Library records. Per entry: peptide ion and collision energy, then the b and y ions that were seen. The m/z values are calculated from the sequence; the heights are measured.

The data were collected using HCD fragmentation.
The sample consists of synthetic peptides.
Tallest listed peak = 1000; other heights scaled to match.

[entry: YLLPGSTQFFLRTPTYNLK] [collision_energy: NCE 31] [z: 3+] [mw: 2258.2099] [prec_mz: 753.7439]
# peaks
147.113;60 (y1)
260.197;60 (y2)
277.155;950 (b2)
374.240;60 (y3)
390.239;60 (b3)
537.303;30 (y4)
638.351;40 (y5)
700.390;30 (y11^2)
735.404;60 (y6)
764.420;30 (y12^2)
814.943;40 (y13^2)
836.451;30 (y7)
858.459;60 (y14^2)
886.970;210 (y15^2)
935.497;1000 (y16^2)
992.039;120 (y17^2)
992.552;200 (y8)
1105.636;20 (y9)
1252.705;20 (y10)
1399.773;20 (y11)

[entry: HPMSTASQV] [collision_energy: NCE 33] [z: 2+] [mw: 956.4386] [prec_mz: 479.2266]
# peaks
118.086;470 (y1)
235.119;1000 (b2)
246.145;90 (y2)
313.142;50 (b6^2)
356.658;130 (b7^2)
366.159;100 (b3)
453.191;160 (b4)
554.239;540 (b5)
625.276;930 (b6)
712.308;300 (b7)
840.367;160 (b8)

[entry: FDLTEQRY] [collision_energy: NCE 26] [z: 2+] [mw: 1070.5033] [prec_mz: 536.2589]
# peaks
182.081;300 (y1)
263.103;740 (b2)
338.182;90 (y2)
348.669;30 (y5^2)
376.187;140 (b3)
405.211;230 (y6^2)
445.722;70 (b7^2)
462.725;70 (y7^2)
466.241;250 (y3)
477.234;90 (b4)
595.283;630 (y4)
696.331;1000 (y5)
809.415;970 (y6)
924.442;480 (y7)